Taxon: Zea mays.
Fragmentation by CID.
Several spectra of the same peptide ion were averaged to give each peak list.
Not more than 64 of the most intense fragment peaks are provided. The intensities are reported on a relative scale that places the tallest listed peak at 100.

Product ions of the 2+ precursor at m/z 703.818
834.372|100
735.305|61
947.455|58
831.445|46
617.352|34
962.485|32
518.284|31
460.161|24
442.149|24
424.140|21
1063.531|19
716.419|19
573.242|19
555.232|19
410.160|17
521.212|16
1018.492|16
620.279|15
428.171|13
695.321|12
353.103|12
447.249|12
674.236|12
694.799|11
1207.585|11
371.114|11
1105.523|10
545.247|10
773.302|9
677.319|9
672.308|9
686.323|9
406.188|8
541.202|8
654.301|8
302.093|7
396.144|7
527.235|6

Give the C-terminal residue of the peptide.
Lysine, K.

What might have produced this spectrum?
EGDSAIVDVDSDGK - 99%

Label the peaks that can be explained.
406.188: y4
521.212: y5
620.279: y6
735.305: y7
834.372: y8
947.455: y9
1018.492: y10
1105.523: y11
302.093: b3
460.161: b5
573.242: b6
672.308: b7
371.114: b4-18
442.149: b5-18
555.232: b6-18
654.301: b7-18
545.247: a6
694.799: prec-18^2+

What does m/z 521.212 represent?
Ion: y5. m/z: 521.212. Corresponds to the last 5 residues (DSDGK), charge 1+.

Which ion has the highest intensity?
The annotation at m/z 834.372 is y8, which stands for the last 8 residues (VDVDSDGK), charge 1+.

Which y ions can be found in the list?
y4, y5, y6, y7, y8, y9, y10 and y11.

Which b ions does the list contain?
b3, b5, b6 and b7.